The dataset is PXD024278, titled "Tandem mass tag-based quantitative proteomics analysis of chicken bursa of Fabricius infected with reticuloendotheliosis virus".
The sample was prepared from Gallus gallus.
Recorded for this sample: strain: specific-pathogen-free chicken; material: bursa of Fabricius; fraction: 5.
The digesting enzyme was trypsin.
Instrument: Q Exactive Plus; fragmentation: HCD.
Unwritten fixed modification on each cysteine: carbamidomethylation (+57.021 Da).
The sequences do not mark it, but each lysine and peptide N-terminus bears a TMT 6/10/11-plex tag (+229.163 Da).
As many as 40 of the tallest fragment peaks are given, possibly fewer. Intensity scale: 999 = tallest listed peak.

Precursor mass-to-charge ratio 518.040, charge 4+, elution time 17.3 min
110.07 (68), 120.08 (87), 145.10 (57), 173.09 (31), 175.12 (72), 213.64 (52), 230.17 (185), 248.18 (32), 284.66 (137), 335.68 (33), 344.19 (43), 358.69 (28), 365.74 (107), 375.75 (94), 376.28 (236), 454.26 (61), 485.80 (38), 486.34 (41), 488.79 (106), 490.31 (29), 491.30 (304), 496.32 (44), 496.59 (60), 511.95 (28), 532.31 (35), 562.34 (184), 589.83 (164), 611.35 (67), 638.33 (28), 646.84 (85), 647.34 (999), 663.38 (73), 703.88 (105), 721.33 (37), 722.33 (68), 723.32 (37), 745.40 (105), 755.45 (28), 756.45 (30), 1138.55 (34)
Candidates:
1) YKPESDDLTADK, probability 99%
PTMs: only the fixed ones
Formula: C83[13C]12H152N17[15N]3O30
Share of listed intensity explained: 67%
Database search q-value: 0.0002
Source protein: Protein disulfide-isomerase (P4HB, P09102)
Residues: 332-343
Species: Gallus gallus
Observed mass: 2068.131 Da
Residues the ladder does not order: Y1-K2, P3-E4
Ions assigned:
internal TA-CO 145.10
internal TA 173.09
cleaved tag 230.17
b2 2+ 375.75
y1 376.28
b4 2+ 488.79
y2 491.30
b5 2+ 532.31
y3 562.34
b6 2+ 589.83
b7-H2O 2+ 638.33
b7 2+ 647.34
y4 663.38
b8 2+ 703.88
b9-H2O 2+ 745.40